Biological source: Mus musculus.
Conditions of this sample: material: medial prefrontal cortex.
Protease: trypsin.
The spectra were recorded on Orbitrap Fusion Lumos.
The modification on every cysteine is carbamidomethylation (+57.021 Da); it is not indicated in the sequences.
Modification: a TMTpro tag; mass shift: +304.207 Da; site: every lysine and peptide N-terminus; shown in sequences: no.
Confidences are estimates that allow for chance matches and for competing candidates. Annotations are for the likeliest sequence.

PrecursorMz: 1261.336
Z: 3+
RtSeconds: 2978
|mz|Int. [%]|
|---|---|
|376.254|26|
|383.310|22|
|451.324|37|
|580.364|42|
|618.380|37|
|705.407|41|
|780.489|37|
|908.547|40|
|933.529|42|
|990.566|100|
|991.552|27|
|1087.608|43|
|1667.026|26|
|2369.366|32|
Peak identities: 451.324 = y1 +K, 580.364 = y2 +E, 780.489 = y4 +SL, 908.547 = y5 +Q, 376.254 = b1 +A, 618.380 = b3 +LE, 705.407 = b4 +S, 933.529 = b6 +VE, 990.566 = b7 +G, 1087.608 = b8 +P
Matches: {"ALESVEGPPPPGNQAAEELQQEINAQSLEK": "90%"}
Formula: C151[13C]14H267N39[15N]4O57; Intensity explained: 81%; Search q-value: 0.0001; From protein: Phosphatidylinositol 3,4,5-trisphosphate-dependent Rac exchanger 1 protein (Prex1, Q69ZK0); Location: 1462-1491; Neutral mass: 3780.986 Da; Stretches of unproven order: L2-E3, V5-E6, P9-A25, S27-L28